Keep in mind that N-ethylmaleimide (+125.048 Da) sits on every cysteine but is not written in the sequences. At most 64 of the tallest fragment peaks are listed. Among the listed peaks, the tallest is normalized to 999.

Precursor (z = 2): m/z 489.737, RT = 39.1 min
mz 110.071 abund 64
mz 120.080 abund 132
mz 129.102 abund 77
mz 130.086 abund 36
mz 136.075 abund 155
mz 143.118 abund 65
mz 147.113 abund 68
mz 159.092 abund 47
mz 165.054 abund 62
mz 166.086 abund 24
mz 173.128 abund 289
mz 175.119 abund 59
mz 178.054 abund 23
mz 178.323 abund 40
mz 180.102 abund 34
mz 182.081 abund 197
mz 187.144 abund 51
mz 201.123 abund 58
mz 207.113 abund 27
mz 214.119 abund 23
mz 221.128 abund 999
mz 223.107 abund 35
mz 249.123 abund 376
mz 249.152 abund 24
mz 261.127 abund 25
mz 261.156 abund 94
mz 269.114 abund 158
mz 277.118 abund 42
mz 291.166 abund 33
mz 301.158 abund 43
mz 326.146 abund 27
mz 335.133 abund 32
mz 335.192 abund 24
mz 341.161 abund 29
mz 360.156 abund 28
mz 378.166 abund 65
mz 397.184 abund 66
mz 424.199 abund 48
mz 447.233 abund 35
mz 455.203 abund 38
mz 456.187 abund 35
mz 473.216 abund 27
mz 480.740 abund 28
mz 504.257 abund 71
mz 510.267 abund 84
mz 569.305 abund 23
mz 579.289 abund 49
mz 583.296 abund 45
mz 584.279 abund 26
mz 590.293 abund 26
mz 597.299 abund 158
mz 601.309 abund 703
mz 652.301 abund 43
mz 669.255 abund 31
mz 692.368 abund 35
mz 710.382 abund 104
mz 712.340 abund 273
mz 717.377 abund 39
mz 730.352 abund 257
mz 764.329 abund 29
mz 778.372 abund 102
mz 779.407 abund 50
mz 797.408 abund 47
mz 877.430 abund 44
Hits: {"TFEPGWNK": "firm, 99%"}
Calculated monoisotopic mass: 977.4607 Da
Explained intensity: 57%
Bonds covered: 6 of 7
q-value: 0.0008
Order not fixed by the main ion series: T1-F2
Fragment matches: 120.080 (Imm-F), 129.102 (y1-H2O), 130.086 (y1-NH3), 147.113 (y1), 159.092 (Imm-W), 221.128 (a2), 249.123 (b2), 261.156 (y2), 277.118 (int(FE)), 301.158 (y5++), 341.161 (int(PGW)), 360.156 (b3-H2O), 378.166 (b3), 447.233 (y3), 455.203 (int(PGWN)), 504.257 (y4), 584.279 (y5-NH3), 601.309 (y5), 712.340 (y6-H2O), 730.352 (y6)

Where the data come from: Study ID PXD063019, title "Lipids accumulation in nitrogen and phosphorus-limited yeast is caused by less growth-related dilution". Species listed for the study: Yarrowia lipolytica and Rhodotorula toruloides. Sample details: strain: IFO0880; material: cells; method: label-free data-dependent acquisition, Orbitrap Fusion Lumos. Protein cleavage by trypsin. For these spectra the fragmentation method was HCD.